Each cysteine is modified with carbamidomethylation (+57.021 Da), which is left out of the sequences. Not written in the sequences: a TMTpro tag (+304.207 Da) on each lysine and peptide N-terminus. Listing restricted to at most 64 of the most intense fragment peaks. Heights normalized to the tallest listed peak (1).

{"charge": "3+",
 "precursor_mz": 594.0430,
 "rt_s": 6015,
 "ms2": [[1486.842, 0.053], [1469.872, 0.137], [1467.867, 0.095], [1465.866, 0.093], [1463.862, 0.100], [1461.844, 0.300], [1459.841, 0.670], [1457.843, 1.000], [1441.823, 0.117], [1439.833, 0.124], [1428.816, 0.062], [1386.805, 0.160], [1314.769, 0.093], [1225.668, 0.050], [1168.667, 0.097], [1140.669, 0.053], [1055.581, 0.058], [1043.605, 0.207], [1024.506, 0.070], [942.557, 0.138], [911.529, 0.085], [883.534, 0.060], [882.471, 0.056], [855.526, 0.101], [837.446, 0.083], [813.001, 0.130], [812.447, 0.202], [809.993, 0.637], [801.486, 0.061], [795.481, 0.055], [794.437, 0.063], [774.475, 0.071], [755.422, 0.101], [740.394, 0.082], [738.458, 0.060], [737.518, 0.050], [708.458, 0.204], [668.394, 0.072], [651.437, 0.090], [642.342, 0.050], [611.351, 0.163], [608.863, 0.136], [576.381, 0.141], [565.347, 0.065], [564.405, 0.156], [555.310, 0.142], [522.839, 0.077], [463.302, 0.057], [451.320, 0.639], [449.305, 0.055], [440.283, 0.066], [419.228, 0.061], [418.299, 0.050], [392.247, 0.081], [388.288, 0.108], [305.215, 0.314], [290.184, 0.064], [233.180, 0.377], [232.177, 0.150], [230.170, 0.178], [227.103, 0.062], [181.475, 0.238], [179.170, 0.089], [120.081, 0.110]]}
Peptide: KTSFGSLK
Confidence in the match: high, 99%
Other candidates: none
Modifications: only the fixed ones; Molecular formula: C63[13C]21H141N13[15N]6O21; Error: -0.2 ppm; Matched intensity: 24%; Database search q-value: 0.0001; Residues the ladder does not order: none
Peak annotations: y_1 = 451.320, whole tag = 305.215, y_7 = 1043.605, y_4 = 708.458, y_2 = 564.405, y_6 = 942.557, b_6++ = 608.863, imm F = 120.081, y_5 = 855.526, y_3 = 651.437, b_5++ = 565.347, b_3++ = 463.302, b_1 = 737.518

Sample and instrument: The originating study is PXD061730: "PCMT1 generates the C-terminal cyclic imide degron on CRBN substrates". Species in the dataset: Homo sapiens and Mus musculus. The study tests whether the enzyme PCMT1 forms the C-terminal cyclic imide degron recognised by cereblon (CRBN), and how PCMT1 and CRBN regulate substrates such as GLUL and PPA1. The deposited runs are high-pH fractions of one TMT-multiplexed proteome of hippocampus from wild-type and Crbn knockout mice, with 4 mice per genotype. Sample conditions: run type: fraction series; material: hippocampus; tmt channels: wild type and Crbn knockout mice (4 each); fraction: 14. Protease used: trypsin. Spectra were recorded on Orbitrap Eclipse using HCD fragmentation.